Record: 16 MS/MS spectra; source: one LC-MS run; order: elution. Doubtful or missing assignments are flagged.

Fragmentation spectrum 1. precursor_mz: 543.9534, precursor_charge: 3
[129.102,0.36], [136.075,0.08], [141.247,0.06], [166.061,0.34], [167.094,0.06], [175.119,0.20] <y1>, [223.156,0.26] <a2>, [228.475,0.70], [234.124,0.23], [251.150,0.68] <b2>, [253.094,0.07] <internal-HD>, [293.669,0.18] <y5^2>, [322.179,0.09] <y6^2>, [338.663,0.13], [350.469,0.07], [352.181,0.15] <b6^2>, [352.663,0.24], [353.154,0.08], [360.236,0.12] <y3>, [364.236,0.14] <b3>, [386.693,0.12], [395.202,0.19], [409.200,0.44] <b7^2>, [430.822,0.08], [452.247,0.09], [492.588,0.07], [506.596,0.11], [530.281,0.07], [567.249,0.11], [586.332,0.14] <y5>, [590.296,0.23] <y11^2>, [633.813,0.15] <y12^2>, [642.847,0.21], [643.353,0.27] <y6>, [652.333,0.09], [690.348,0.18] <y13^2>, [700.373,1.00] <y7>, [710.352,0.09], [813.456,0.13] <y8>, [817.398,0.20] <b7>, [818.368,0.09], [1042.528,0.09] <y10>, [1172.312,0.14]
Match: LHISHDNIGGPEGKR
ID confidence: 0.99
PTMs: none
Chemical formula: C69H112N24O22
Cleavages seen: 11 of 14
Residues whose order the peaks leave open: L1-H2, P11-E12, G13-K14

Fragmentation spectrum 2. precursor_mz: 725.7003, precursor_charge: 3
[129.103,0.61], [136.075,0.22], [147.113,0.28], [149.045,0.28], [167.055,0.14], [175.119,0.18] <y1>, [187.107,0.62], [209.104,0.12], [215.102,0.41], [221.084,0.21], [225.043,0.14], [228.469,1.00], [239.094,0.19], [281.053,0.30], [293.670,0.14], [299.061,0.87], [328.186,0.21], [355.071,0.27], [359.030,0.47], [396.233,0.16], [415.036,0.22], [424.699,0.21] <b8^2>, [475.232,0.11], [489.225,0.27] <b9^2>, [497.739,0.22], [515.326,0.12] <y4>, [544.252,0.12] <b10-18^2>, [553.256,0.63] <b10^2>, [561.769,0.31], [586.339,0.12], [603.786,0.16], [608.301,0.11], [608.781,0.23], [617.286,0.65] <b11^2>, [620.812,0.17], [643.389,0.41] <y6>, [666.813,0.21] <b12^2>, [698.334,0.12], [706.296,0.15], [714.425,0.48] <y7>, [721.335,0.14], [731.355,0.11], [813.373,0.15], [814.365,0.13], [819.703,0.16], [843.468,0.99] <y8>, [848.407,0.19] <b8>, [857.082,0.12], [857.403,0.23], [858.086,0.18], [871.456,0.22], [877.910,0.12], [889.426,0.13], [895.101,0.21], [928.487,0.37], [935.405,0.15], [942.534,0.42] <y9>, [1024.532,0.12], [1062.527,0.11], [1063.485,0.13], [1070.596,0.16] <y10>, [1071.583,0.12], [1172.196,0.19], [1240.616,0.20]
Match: KGHVSSHDEQQVEAGAVQLR
ID confidence: 0.90
PTMs: none
Chemical formula: C90H147N31O32
Cleavages seen: 9 of 19
Residues whose order the peaks leave open: K1-D8, G15-A16, V17-L19

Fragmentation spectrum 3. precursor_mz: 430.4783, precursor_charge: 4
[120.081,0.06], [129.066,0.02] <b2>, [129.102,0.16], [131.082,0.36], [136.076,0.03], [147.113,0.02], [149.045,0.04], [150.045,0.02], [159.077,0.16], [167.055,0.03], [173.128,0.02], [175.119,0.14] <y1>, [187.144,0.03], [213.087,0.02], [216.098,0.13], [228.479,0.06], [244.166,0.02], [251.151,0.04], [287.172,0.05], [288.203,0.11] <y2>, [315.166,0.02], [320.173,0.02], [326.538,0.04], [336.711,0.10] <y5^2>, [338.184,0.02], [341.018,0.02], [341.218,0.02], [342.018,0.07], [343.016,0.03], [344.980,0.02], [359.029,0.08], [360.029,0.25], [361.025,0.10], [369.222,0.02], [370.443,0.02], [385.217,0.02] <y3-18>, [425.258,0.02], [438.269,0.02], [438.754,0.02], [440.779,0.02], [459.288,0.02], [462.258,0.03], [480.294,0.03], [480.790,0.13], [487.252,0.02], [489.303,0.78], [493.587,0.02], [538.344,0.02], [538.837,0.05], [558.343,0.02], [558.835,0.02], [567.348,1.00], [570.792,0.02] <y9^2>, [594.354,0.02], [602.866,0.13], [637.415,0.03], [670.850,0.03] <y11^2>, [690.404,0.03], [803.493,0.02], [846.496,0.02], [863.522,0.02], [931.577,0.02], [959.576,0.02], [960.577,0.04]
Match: GALHTVSHEDIRDIR
ID confidence: 0.90
PTMs: none
Chemical formula: C72H119N25O24
Cleavages seen: 6 of 14
Residues whose order the peaks leave open: G1-A2, L3-H4, T5-V6, S7-D10, I11-D13
Likely co-fragmented peptide: SAGVPSRVIHIR [z=3] - b2 159.077, b3 216.098, b4 315.166, y4 538.344, y5 637.415

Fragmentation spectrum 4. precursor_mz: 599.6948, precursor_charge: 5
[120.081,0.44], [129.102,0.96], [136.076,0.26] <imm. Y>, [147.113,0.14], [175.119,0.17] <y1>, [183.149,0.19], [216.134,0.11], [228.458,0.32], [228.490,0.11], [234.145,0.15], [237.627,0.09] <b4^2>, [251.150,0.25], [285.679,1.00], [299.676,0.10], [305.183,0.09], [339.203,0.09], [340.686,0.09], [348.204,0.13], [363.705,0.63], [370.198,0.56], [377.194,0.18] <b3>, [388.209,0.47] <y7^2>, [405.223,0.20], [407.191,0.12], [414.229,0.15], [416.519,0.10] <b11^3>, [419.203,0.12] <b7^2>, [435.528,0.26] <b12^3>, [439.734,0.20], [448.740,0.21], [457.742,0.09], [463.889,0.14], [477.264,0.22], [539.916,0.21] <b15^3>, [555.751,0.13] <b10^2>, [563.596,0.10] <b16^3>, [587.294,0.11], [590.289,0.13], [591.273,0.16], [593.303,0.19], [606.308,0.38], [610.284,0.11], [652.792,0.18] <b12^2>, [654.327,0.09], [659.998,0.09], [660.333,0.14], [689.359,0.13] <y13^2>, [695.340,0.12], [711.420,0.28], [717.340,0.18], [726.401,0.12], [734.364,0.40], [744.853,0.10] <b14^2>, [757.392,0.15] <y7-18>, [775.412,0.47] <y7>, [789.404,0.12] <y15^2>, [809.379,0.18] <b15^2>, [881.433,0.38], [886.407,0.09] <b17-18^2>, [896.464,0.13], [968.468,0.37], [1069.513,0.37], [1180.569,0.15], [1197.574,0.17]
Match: RYGPPHETDGHGLAEATQSSKPGSVM[Oxidation]LR
ID confidence: 0.90
PTMs: oxidation on M26
Chemical formula: C126H200N40O43S
Cleavages seen: 12 of 27
Residues whose order the peaks leave open: R1-G3, P5-E7, T8-G10, T17-K21, P22-L27
Likely co-fragmented peptide: HLHPIQTSFQEATASK [z=3] - y1 147.113, y2 234.145, b2 251.150, y3 305.183, y5 477.264, y6 606.308, b6 726.401, y7 734.364, y8 881.433, y9 968.468, y10 1069.513, y11 1197.574

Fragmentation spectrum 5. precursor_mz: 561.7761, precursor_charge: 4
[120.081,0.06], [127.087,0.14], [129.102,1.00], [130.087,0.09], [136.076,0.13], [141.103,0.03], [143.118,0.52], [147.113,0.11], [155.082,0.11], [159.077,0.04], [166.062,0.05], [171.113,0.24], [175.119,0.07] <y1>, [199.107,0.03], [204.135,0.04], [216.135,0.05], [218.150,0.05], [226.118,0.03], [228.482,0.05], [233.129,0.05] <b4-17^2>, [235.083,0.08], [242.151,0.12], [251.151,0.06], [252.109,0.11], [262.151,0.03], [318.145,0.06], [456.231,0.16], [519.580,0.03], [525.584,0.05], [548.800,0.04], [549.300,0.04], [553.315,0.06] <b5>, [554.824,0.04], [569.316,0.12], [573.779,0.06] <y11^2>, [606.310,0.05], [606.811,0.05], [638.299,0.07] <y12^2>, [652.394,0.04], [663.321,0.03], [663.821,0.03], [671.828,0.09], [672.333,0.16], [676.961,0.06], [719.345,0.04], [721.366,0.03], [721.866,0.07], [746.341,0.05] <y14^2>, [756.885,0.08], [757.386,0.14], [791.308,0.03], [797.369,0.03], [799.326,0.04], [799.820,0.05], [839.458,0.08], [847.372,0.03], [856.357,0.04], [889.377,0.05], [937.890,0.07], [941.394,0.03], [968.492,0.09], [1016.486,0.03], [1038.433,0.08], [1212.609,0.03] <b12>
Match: DRLPAVTSEEGGVAERDASER
ID confidence: 0.90
PTMs: none
Chemical formula: C90H150N30O37
Cleavages seen: 6 of 20
Residues whose order the peaks leave open: D1-A5, V6-T7, S8-E9, V13-E20
Likely co-fragmented peptide: GIAVMDKEGNVLGHSR [z=3] - b2 171.113, b3 242.151, y2 262.151, y4 456.231, y5 569.316, y9 968.492

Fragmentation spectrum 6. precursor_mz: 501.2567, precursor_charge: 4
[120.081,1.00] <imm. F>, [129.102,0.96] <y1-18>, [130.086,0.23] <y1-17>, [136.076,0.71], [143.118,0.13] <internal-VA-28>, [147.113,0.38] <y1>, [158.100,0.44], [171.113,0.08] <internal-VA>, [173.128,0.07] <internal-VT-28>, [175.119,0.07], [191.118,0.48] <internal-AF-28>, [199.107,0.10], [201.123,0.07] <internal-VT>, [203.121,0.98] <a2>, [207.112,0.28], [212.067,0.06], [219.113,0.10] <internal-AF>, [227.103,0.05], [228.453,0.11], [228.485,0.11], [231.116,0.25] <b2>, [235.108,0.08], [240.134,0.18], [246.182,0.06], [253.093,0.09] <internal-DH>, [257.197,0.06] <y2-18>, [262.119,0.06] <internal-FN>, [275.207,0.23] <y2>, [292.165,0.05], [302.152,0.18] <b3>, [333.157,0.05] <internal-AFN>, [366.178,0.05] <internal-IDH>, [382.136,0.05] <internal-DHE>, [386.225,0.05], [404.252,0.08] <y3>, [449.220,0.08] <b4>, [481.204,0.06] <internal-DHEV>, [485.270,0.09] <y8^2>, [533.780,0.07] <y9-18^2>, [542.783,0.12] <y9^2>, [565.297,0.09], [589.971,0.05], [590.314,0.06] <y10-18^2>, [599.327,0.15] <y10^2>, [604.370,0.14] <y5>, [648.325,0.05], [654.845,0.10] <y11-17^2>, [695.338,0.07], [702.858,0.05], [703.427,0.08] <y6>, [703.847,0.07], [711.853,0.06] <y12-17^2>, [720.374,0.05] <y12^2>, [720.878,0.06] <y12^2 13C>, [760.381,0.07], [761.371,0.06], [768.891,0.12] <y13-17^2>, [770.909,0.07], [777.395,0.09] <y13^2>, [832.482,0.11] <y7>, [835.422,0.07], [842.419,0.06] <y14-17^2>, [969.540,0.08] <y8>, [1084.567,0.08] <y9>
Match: MVAFNNQIDHEVTVEKK
ID confidence: 0.99
PTMs: none
Chemical formula: C87H140N24O28S
Cleavages seen: 13 of 16
Residues whose order the peaks leave open: M1-V2, N6-Q7, T13-V14

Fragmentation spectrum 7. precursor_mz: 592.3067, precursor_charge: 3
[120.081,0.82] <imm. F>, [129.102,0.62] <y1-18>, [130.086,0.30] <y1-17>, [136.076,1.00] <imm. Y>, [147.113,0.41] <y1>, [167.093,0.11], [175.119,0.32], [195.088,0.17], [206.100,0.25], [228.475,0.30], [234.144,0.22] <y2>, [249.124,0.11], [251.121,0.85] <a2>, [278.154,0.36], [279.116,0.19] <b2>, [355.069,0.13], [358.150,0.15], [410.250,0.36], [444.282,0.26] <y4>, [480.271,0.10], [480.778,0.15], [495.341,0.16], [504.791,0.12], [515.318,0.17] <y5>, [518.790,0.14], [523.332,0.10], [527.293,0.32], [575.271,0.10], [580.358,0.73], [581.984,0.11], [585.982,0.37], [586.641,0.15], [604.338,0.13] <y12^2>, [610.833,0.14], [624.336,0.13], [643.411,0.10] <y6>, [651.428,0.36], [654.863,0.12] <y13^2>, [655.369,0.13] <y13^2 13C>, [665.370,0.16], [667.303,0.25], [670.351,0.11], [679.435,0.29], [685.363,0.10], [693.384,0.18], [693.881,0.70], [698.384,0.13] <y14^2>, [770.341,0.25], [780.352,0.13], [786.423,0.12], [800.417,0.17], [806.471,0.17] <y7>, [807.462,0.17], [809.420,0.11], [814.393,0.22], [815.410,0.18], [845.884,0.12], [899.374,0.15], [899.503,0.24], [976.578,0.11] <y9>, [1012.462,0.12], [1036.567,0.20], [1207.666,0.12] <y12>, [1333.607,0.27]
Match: MFTSTGSSGLYKAPLSK
ID confidence: 0.99
PTMs: none
Chemical formula: C79H127N19O25S
Cleavages seen: 11 of 16
Residues whose order the peaks leave open: M1-F2, G6-S8, G9-L10, P14-L15
Likely co-fragmented peptide: RPVGIGVYGHPSHLESEFEMK [z=4] - y2 278.154, b4 410.250, b5 523.332, b6 580.358, y6 770.341, y7 899.374, b9 899.503, y8 1012.462, b10 1036.567, y11 1333.607

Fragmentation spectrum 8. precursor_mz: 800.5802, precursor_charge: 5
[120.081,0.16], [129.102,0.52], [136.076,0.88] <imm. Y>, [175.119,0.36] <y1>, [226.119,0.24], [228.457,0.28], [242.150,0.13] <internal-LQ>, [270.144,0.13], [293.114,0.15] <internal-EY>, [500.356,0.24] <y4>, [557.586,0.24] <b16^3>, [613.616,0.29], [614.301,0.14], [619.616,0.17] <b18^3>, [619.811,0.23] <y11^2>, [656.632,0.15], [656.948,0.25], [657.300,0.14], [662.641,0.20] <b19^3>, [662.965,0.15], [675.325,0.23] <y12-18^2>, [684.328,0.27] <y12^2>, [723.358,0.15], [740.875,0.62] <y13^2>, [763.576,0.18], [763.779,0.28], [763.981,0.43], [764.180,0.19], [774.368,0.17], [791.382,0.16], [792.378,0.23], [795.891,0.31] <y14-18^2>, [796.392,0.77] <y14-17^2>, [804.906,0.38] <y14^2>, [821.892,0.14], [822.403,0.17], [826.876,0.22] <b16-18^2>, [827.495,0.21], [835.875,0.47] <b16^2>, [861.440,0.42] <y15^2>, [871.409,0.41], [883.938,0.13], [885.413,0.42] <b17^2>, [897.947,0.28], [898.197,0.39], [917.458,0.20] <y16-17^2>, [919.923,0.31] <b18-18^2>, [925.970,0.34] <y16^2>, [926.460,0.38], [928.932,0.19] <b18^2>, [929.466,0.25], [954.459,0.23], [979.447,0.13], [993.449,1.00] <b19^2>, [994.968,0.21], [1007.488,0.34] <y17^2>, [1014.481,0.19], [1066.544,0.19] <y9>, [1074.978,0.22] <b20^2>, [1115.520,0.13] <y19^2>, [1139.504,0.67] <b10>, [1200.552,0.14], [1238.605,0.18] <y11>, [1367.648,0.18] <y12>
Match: SRLQEEGHSDRGSSGSVSEYEIQIEGDHEQGDLLVR
ID confidence: 0.90
PTMs: none
Chemical formula: C164H260N52O65
Cleavages seen: 14 of 35
Residues whose order the peaks leave open: S1-D10, R11-S16, G26-D27, H28-D32, L33-V35

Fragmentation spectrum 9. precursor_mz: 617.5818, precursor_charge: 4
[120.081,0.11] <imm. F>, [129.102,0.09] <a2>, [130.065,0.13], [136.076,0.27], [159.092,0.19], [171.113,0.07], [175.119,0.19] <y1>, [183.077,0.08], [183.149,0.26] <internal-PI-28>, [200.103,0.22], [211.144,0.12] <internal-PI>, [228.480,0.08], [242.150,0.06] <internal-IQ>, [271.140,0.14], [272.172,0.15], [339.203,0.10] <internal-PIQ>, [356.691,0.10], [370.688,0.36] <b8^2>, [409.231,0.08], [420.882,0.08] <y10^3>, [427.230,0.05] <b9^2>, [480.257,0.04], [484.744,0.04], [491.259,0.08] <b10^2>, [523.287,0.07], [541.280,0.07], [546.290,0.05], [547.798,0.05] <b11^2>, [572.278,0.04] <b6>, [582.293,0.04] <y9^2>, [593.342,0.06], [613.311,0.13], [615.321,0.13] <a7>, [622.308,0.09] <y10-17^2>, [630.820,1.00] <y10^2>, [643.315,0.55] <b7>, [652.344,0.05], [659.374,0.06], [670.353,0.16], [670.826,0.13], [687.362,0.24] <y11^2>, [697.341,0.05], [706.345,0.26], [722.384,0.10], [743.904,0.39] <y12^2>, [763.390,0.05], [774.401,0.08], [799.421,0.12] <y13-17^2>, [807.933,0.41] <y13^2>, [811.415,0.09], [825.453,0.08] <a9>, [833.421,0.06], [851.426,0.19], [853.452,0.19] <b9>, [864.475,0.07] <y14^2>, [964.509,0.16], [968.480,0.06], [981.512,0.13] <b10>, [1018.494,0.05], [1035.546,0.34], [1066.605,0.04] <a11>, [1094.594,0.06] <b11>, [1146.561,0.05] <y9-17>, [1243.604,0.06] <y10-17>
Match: GVRDSGAPIQLIPFNREELAER
ID confidence: 0.90
PTMs: none
Chemical formula: C107H175N33O34
Cleavages seen: 9 of 21
Residues whose order the peaks leave open: G1-G6, F14-E21
Likely co-fragmented peptide: AQALEELTGFR [z=2] - b2 200.103, b3 271.140, y4 480.257, y5 593.342, y6 722.384, y7 851.426, y8 964.509, y9 1035.546

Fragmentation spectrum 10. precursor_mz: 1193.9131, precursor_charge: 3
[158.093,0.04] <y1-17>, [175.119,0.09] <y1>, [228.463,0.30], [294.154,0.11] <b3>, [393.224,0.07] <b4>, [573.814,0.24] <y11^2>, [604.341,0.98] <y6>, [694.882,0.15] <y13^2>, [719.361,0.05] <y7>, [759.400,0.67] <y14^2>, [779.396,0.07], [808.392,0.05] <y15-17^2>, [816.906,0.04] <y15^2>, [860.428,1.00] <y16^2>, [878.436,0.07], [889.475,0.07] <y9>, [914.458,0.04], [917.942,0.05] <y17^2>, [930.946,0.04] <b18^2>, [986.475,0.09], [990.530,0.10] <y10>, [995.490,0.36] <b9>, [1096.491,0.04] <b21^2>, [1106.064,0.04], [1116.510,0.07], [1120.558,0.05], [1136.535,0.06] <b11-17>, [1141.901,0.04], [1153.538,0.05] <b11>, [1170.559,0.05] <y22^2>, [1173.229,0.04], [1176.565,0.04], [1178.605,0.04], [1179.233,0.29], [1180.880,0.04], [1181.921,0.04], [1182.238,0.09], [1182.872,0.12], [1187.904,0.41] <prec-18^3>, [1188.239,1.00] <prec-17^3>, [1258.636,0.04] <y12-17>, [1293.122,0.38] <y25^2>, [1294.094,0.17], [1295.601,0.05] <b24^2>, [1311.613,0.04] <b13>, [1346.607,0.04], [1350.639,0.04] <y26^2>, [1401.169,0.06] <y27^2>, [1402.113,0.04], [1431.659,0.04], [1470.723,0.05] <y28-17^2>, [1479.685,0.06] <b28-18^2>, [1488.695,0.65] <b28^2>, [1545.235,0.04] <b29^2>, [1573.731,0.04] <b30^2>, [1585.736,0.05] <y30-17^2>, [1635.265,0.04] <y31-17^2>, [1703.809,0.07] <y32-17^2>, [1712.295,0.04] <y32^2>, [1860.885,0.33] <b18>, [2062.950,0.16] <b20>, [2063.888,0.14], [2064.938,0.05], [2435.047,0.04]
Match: VGHVTERTDASSASSFLDSDELERTGIDLGTTGR
ID confidence: 0.99
PTMs: none
Chemical formula: C147H239N45O59
Cleavages seen: 22 of 33
Residues whose order the peaks leave open: V1-G2, T5-R7, A10-S11, S14-L17, L22-E23, G26-I27, T31-G33

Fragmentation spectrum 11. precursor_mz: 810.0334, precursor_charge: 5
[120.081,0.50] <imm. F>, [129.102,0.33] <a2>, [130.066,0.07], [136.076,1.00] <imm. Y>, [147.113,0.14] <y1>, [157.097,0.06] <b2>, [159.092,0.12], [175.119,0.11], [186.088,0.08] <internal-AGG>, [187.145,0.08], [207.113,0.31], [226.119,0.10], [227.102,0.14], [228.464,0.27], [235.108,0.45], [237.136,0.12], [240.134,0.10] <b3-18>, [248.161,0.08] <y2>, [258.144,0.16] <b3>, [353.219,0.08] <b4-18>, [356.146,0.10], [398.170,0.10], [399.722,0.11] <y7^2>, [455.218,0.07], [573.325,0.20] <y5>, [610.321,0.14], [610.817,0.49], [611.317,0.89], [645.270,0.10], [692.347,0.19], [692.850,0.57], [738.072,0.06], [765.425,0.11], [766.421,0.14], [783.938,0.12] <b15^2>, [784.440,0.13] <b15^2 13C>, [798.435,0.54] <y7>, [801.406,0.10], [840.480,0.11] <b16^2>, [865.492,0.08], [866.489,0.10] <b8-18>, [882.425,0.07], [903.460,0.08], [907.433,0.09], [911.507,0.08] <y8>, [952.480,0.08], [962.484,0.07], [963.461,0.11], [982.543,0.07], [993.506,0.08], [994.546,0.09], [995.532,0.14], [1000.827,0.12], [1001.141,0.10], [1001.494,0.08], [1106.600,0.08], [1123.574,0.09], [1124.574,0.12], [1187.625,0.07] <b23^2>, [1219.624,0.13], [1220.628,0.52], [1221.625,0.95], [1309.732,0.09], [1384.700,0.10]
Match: GVTIPYRPKPSSSPVIFAGGQAYTIQGQYAIPQPDLTK
ID confidence: 0.90
PTMs: none
Chemical formula: C186H289N47O54
Cleavages seen: 10 of 37
Residues whose order the peaks leave open: G1-V2, I4-V15, F17-Y23, T24-A30, P32-Q33, P34-L36

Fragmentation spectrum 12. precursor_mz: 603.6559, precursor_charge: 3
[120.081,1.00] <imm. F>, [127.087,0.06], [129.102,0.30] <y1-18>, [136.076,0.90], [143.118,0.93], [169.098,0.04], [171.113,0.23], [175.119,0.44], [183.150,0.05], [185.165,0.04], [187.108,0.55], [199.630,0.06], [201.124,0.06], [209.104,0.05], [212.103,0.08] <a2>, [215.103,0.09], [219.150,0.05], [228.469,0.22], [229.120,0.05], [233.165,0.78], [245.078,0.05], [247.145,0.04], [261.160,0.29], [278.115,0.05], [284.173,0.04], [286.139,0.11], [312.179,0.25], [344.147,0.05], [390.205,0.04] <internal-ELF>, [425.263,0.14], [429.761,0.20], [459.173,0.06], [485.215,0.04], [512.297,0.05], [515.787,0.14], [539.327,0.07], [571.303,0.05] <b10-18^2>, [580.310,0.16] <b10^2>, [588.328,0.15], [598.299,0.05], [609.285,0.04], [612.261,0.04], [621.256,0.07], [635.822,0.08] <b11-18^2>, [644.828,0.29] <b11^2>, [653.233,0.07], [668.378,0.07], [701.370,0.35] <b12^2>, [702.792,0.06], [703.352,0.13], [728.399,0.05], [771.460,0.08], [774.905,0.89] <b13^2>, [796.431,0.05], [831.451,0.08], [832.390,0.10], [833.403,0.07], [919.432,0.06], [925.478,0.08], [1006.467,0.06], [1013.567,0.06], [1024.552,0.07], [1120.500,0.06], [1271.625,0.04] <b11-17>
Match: [Gln->pyro-Glu]-QQKEIIEHGIELFNK
ID confidence: 0.35
Other possibilities: something unlisted - 0.65

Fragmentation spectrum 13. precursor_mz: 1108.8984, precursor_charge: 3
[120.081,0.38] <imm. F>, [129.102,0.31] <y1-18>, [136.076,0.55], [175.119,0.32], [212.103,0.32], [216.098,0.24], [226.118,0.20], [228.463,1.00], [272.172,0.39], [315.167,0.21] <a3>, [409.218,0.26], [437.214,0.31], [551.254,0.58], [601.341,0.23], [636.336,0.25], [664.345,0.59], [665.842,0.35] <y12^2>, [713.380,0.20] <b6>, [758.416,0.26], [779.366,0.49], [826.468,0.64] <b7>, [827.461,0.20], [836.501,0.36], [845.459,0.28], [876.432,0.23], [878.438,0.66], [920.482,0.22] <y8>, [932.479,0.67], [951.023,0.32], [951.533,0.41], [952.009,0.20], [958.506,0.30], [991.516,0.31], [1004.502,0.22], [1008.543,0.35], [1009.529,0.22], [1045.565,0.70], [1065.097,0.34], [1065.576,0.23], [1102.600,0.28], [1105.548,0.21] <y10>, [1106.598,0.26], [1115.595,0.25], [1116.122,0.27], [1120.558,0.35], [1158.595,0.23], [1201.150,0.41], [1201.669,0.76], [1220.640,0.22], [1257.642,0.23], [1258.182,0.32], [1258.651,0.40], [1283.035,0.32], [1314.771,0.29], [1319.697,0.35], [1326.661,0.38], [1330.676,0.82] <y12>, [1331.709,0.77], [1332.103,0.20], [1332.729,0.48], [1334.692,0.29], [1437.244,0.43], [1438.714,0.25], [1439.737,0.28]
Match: VENKELIPMQQILEEAEPQGQLQEAFQGK
ID confidence: 0.60
Other possibilities: something unlisted - 0.40

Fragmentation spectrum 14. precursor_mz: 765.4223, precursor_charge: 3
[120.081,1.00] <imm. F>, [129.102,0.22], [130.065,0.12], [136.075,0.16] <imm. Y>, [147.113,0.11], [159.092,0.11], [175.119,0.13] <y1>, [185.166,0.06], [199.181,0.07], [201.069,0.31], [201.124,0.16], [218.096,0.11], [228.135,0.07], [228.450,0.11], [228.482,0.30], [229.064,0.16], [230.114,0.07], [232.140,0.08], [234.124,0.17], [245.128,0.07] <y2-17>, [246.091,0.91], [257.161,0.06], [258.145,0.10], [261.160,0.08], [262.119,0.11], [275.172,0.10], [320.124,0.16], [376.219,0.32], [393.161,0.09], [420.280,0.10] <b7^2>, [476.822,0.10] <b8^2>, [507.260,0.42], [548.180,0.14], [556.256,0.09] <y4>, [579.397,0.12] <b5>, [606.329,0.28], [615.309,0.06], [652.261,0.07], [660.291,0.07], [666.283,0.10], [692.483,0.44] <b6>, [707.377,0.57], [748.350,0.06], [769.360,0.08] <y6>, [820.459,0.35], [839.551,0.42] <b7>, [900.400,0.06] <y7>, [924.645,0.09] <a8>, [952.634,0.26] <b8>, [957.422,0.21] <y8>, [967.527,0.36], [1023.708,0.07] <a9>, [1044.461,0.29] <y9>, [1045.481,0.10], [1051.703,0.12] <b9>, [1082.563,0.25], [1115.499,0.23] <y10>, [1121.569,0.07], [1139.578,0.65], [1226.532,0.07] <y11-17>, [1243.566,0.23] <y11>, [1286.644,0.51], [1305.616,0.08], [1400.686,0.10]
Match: RLLPVIFLVQASGMNVYMSR
ID confidence: 0.99
PTMs: none
Chemical formula: C104H172N28O26S2
Cleavages seen: 12 of 19
Residues whose order the peaks leave open: R1-V5, N15-V16, Y17-S19
Likely co-fragmented peptide: MNFGDFLTVMTQK [z=2] - y1 147.113, b2 246.091, y2 275.172, y3 376.219, b3 393.161, y4 507.260, y5 606.329, y6 707.377, y7 820.459, y8 967.527, y9 1082.563, y10 1139.578, y11 1286.644, y12 1400.686

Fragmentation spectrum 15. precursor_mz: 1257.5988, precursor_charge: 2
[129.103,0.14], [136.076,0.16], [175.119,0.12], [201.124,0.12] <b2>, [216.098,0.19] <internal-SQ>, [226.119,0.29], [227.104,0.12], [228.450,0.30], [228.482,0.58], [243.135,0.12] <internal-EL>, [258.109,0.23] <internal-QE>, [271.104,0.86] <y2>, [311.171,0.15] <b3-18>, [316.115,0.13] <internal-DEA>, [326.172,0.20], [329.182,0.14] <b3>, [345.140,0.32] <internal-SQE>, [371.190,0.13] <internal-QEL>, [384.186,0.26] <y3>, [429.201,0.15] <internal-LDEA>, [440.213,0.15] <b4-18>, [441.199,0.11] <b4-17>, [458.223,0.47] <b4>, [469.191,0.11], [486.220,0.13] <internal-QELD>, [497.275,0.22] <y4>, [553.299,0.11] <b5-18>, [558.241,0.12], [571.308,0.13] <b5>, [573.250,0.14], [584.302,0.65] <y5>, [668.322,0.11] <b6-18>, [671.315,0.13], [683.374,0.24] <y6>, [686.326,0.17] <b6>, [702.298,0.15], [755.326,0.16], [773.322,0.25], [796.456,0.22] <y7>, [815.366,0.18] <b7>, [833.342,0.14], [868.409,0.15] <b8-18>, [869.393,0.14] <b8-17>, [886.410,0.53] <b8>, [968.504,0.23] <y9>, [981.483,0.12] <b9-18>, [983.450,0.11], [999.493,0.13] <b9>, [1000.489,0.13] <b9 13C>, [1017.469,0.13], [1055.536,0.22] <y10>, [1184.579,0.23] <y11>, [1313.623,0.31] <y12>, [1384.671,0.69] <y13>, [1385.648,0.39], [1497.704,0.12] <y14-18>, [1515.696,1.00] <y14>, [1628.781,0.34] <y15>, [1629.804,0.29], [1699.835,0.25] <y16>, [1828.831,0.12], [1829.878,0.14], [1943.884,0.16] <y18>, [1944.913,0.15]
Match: LSQELDEAIMAEESGDIVSLIHD
ID confidence: 0.99
PTMs: none
Chemical formula: C106H172N26O42S
Cleavages seen: 19 of 22
Residues whose order the peaks leave open: L1-S2, G15-D16, H22-D23

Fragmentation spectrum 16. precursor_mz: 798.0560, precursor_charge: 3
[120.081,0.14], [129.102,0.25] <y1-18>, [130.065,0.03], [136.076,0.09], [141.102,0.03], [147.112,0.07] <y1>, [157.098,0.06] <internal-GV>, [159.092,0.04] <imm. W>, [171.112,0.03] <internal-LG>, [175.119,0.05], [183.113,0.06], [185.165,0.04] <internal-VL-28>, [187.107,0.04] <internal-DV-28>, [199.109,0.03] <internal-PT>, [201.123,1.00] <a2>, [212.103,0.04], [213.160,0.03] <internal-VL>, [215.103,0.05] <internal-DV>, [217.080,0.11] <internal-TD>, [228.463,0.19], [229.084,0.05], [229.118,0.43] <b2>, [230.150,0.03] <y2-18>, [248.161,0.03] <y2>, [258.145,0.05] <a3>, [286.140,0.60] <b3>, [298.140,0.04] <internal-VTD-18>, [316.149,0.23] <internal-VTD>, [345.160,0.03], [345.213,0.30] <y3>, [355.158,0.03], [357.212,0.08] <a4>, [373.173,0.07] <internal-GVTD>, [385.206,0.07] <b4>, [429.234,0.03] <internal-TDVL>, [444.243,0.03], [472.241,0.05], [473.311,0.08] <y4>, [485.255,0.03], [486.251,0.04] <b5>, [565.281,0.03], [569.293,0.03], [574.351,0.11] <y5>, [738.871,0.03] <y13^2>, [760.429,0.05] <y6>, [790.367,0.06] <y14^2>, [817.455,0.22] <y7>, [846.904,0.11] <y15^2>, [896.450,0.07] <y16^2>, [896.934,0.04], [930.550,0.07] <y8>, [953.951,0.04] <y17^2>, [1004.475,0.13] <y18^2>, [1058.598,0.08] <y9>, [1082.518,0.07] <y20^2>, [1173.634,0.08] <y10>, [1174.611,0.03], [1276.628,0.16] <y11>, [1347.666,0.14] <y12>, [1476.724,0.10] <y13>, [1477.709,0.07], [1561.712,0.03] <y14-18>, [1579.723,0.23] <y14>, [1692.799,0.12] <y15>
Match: DLGVTDVLCEACDQLGWTKPTK
ID confidence: 0.99
PTMs: none
Chemical formula: C103H166N26O35S2
Cleavages seen: 20 of 21
Residues whose order the peaks leave open: D1-L2

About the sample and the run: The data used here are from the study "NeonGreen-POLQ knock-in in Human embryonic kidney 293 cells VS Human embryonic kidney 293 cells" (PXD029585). Source organism: Homo sapiens. The sample: strain: HEK-293T; material: nuclear extract; extract: mNeonGreen-Trap immunoprecipitation. Proteins were digested with trypsin. For these measurements the instrument was Orbitrap Exploris 480 and fragmentation was done by HCD.